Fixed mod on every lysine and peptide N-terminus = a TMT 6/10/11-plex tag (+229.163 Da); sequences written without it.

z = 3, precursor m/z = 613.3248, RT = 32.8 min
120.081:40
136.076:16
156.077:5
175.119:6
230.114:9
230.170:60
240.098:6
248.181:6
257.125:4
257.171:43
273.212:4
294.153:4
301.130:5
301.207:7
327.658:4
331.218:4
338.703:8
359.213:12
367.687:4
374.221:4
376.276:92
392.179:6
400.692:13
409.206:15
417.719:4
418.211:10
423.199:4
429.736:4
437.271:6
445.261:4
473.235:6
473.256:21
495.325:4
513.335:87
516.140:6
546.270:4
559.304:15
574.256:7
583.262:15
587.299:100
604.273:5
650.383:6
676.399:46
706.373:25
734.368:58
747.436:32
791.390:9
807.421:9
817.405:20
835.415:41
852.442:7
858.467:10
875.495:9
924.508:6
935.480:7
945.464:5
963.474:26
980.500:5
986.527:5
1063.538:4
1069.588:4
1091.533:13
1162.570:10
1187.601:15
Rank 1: ENNFTQQAYHK (prob. 99%)
PTMs: only the fixed ones; Chemical formula: C76[13C]8H126N20[15N]2O24; Calculated mass: 1836.9524 Da; Precursor mass error: +0.1 ppm; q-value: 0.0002; Protein match: La-related protein 1 (larp, Q9VAW5); Position in protein: 1339-1349; Taxon: Drosophila melanogaster; Measured neutral mass: 1836.953 Da; Stretches of unproven order: none
Assignments: 376.28 (y1+ +K); 513.34 (y2+ +H); 257.17 (y2++); 676.40 (y3+ +Y); 338.70 (y3++); 747.44 (y4+ +A); 374.22 (y4++); 875.50 (y5+ +Q); 359.21 (b1+ +E); 473.26 (b2+ +N); 587.30 (b3+ +N); 734.37 (b4+ +F); 835.42 (b5+ +T); 963.47 (b6+ +Q); 1091.53 (b7+ +Q); 1162.57 (b8+ +A); 495.33 (y2-H2O+); 858.47 (y5-NH3+); 429.74 (y5-NH3++); 986.53 (y6-NH3+); 817.41 (b5-H2O+); 945.46 (b6-H2O+); 331.22 (a1+); 445.26 (a2+); 559.30 (a3+); 706.37 (a4+); 807.42 (a5+); 935.48 (a6+); 1063.54 (a7+); 230.11 (internal TQ); 257.13 (internal QQ); 301.13 (internal YH); 120.08 (F immonium); 136.08 (Y immonium); 230.17 (tag ion)

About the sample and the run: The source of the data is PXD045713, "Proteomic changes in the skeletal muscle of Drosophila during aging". The sample under study is from Drosophila melanogaster. The sample: run type: fraction series; strain: w1118; material: thorax (skeletal muscle), male; mixed conditions: age 1 week and 8 weeks; fraction: 15. The proteins were cleaved with trypsin. Fragmentation by HCD; spectra measured on Orbitrap Fusion.